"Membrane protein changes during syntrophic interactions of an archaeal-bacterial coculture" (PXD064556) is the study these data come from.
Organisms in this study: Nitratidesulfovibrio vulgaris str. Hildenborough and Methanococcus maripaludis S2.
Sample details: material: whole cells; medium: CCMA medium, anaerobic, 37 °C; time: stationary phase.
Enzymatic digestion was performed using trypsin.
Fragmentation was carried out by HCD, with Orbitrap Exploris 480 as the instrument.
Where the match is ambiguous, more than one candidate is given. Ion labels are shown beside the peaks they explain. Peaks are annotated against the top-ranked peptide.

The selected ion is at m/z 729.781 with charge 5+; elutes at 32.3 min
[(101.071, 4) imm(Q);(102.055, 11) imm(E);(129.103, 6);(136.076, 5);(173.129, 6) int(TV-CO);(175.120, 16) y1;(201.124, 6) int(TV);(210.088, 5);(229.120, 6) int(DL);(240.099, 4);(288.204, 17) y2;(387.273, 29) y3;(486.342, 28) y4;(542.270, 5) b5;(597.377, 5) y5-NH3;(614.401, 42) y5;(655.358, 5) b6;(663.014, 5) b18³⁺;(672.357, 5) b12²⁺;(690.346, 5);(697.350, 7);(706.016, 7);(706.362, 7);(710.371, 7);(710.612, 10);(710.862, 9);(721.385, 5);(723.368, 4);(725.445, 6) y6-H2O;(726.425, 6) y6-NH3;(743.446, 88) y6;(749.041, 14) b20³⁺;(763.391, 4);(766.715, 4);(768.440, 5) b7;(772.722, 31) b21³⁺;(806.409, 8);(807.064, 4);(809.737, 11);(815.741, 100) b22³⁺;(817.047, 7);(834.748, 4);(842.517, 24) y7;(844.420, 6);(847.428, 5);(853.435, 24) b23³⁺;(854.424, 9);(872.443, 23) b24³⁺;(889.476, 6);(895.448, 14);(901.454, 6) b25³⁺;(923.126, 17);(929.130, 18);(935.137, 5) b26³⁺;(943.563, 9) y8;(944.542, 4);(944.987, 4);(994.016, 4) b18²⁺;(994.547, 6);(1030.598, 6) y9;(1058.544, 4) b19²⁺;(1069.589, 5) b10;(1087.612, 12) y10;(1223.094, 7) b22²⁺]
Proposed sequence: ARQADLIVMAHHTKEGEVEEAEIGSTVEQVVLR [99%]
Molecular formula: C155H258N46O53S; Calculated mass: 3643.8628 Da; Intensity explained: 73%; Species: Nitratidesulfovibrio vulgaris; Neutral mass: 3643.869 Da; Order taken from the database: A1-D5, V8-A10, T13-V18